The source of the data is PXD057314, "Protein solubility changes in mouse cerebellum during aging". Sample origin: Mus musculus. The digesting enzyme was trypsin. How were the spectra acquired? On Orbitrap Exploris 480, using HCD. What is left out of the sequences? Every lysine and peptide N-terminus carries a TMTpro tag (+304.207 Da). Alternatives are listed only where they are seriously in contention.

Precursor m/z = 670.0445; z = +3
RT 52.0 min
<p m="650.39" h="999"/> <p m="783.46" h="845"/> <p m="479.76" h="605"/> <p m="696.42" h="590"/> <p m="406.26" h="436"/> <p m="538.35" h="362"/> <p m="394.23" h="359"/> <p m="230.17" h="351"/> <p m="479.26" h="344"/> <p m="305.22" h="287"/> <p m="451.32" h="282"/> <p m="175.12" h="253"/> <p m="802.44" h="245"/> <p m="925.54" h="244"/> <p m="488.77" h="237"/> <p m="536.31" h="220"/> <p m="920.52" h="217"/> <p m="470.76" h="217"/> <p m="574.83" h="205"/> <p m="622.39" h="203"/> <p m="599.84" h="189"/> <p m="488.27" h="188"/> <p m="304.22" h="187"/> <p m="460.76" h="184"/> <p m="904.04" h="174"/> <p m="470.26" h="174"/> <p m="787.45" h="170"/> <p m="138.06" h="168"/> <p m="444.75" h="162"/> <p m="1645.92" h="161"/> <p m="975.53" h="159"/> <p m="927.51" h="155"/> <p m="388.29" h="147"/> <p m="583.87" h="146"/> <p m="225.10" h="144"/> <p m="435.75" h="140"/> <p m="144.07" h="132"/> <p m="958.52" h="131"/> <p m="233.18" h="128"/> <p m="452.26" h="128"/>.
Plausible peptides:
* TPFHTSLHSGTSK, 99%
Calculated mass: 2007.1035 Da | Matched intensity: 57% | Bonds covered: 10 of 12 | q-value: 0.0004 | Observed mass: 2007.112 Da | Order not fixed by the main ion series: P2-F3, G10-T11
Peak annotations:
* 225.10 = int HS
* 305.22 = whole tag
* 394.23 = b4^2
* 406.26 = b1
* 435.75 = b5-H2O^2
* 444.75 = b5^2
* 451.32 = y1
* 460.76 = y6^2
* 479.26 = b6-H2O^2
* 488.27 = b6^2
* 538.35 = y2
* 622.39 = a3
* 650.39 = b3
* 696.42 = y4
* 783.46 = y5
* 787.45 = b4
* 920.52 = y6
* 975.53 = b6